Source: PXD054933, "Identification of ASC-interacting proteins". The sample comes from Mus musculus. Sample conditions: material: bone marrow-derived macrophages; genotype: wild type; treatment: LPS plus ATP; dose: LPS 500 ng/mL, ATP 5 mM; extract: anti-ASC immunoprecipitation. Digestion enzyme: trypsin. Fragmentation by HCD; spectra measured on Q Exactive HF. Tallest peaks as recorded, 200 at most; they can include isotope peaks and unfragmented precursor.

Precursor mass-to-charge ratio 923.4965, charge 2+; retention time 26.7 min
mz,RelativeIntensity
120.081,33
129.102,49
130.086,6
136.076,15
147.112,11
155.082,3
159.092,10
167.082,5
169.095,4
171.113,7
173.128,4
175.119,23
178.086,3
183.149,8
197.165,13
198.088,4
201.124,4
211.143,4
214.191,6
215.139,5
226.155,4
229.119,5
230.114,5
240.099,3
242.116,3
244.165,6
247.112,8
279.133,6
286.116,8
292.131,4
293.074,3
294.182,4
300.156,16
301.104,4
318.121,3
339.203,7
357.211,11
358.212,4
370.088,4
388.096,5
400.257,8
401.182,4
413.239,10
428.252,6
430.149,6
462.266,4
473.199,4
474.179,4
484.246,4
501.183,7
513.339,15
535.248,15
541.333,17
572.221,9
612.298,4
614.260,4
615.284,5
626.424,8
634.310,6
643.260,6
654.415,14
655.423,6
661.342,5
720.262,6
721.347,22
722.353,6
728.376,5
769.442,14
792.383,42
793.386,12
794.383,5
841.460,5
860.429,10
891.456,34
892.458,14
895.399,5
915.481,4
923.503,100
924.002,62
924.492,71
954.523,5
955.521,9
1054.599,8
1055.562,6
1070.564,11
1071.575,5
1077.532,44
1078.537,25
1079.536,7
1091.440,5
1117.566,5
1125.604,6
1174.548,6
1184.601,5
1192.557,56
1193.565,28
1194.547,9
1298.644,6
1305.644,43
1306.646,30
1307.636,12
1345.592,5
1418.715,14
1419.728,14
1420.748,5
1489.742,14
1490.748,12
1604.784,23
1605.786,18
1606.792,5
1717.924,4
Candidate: KIDALLDWVASVGSSER
ID confidence: high
Other contenders: none
Molecular formula: C81H132N22O27
Calculated mass: 1844.9632 Da
Intensity explained: 52%
Bonds covered: 12 of 16
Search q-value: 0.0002
Protein: Actin cross-linking family 7 (Macf1, B1ARU4)
Protein positions: 3711-3727
Protein's organism: Mus musculus
Observed mass: 1844.978 Da
Interpreted peaks: y1 at 175.119, y5 at 535.248, y6 at 634.310, y7 at 721.347, y8 at 792.383, y9 at 891.456, y10 at 1077.532, y11 at 1192.557, y12 at 1305.644, y13 at 1418.715, y14 at 1489.742, y15 at 1604.784, b3 at 357.211, b4 at 428.252, b5 at 541.333, b6 at 654.415, b7 at 769.442, b8 at 955.521, b9 at 1054.599, y11-18 at 1174.548, b3-18 at 339.203, a2 at 214.191, a4 at 400.257, a5 at 513.339, a6 at 626.424, VA internal at 171.113, ID-28 internal at 201.124, ID internal at 229.119, IDA internal at 300.156, DWV internal at 401.182, IDAL internal at 413.239, imm W at 159.092, b3 iso1 at 358.212, b6 iso1 at 655.423, y7 iso1 at 722.353, y8 iso1 at 793.386, y8 iso2 at 794.383, y9 iso1 at 892.458, y10 iso1 at 1078.537, y10 iso2 at 1079.536, y11 iso1 at 1193.565, y12 iso1 at 1306.646, y13 iso1 at 1419.728, y14 iso1 at 1490.748, y15 iso1 at 1605.786, y15 iso2 at 1606.792